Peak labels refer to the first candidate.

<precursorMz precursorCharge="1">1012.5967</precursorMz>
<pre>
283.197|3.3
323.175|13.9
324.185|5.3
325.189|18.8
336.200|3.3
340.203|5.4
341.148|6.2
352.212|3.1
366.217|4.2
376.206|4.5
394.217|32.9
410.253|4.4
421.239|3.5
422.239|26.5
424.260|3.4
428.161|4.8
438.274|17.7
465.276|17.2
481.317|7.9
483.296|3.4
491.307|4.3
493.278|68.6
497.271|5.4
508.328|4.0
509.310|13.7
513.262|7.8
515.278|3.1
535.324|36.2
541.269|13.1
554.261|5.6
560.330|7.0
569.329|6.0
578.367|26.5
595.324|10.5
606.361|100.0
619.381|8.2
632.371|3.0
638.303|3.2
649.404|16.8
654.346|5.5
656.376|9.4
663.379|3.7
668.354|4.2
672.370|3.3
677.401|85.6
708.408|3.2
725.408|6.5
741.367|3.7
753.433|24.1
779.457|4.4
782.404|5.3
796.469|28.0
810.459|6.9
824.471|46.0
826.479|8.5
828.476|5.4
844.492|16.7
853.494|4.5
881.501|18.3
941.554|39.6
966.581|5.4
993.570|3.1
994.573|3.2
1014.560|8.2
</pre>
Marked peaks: [(336.200, "y3"), (619.381, "y6"), (844.492, "y8"), (941.554, "y9"), (394.217, "b4"), (493.278, "b5"), (606.361, "b6"), (677.401, "b7"), (824.471, "b8"), (881.501, "b9"), (366.217, "a4"), (578.367, "a6"), (649.404, "a7"), (796.469, "a8"), (853.494, "a9"), (994.573, "precursor-H2O"), (323.175, "internal PPQ"), (325.189, "internal PQV"), (422.239, "internal PPQV"), (438.274, "internal PQVL"), (509.310, "internal PQVLA"), (535.324, "internal PPQVL"), (656.376, "internal PQVLAF")]
Possible sequences:
1. APPQVLAFGL 99%
Modified residues: none
Chemical formula: C49H77N11O12
Explained intensity: 72%
Cleavages seen: 8 of 9
From protein: Epithelial cell adhesion molecule (EPCAM, P16422)
Protein's organism: Homo sapiens
Residues whose order the peaks leave open: P3-Q4

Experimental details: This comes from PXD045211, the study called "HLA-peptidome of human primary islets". The sample originates from Homo sapiens. Recorded for this sample: material: pancreatic islets; clinical group: non-diabetic donor; treatment: none (untreated); extract: HLA class I-bound peptides (W6/32 immunoprecipitation). No enzymatic digestion preceded the measurement of these peptides. Spectrometer: timsTOF SCP.